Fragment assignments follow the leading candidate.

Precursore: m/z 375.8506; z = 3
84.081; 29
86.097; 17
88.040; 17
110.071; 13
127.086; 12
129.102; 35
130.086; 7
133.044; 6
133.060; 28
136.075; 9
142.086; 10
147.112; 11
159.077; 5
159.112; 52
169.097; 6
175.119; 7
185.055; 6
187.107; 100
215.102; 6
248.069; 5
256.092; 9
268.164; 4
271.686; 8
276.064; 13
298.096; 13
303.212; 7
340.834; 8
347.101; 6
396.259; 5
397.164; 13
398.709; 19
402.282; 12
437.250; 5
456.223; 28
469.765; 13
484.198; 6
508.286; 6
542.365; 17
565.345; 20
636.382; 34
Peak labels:
* 84.081 = immonium K-NH3
* 88.040 = a(1)
* 129.102 = y(1)-H2O
* 130.086 = y(1)-NH3
* 133.044 = immonium C(cam)
* 136.075 = immonium Y
* 147.112 = y(1)
* 187.107 = a(2)
* 215.102 = b(2)
* 248.069 = int. DC(cam)-CO
* 276.064 = int. DC(cam)
* 303.212 = y(2)
* 347.101 = int. DC(cam)A
* 398.709 = y(6) 2+
* 402.282 = y(3)
* 456.223 = y(7) 2+
* 565.345 = y(4)
* 636.382 = y(5)
Best candidate: DVDC(cam)AYVRK (confidence 0.99)
Modifications: carbamidomethylation on C4
Formula: C47H76N14O16S
Calculated mass: 1124.5284 Da
Matched intensity: 58%
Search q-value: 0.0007
Observed mass: 1124.530 Da
Order not fixed by the main ion series: D1-V2

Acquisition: The study covers Homo sapiens and Mus musculus. The digestion used trypsin. For these measurements the instrument was Q Exactive.